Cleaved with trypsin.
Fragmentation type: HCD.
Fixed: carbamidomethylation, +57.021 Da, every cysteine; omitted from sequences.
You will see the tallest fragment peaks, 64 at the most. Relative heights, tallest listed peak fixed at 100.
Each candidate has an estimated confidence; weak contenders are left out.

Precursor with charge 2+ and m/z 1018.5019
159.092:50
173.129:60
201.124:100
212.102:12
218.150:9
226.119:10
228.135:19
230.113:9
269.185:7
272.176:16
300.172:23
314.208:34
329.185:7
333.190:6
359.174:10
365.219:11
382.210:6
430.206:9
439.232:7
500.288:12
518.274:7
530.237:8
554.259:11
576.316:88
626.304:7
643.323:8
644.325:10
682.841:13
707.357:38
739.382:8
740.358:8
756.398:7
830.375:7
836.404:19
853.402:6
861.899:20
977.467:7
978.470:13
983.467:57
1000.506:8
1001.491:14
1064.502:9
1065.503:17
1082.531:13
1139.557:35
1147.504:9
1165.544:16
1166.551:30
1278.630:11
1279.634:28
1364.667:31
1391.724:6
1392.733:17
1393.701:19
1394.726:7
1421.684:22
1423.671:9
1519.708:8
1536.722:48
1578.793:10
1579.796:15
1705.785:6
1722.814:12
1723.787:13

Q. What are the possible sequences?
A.
1. TVIWN[+0.9840]GPQGVFEMPNFAK (prob. 99%)

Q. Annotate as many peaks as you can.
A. 218.15 is y2, 365.22 is y3, 576.32 is y5, 707.36 is y6, 836.40 is y7, 983.47 is y8, 1082.53 is y9, 1139.56 is y10, 1364.67 is y12, 682.84 is y12^2, 1421.68 is y13, 1536.72 is y14, 1722.81 is y15, 861.90 is y15^2, 201.12 is b2, 314.21 is b3, 500.29 is b4, 1065.50 is y9-NH3, 1519.71 is y14-NH3, 1705.79 is y15-NH3, 173.13 is a2, 212.10 is int(PN), 226.12 is int(PQ), 272.18 is int(IW-CO), 300.17 is int(IW), 359.17 is int(PNF), 382.21 is int(PQGV), 430.21 is int(PNFA), 159.09 is immonium W

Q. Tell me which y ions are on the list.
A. y2, y3, y5, y6, y7, y8, y9, y10, y12, y13, y14 and y15.

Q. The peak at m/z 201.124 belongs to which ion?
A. m/z 201.124 corresponds to b2, i.e. the first 2 residues (TV), charge 1+.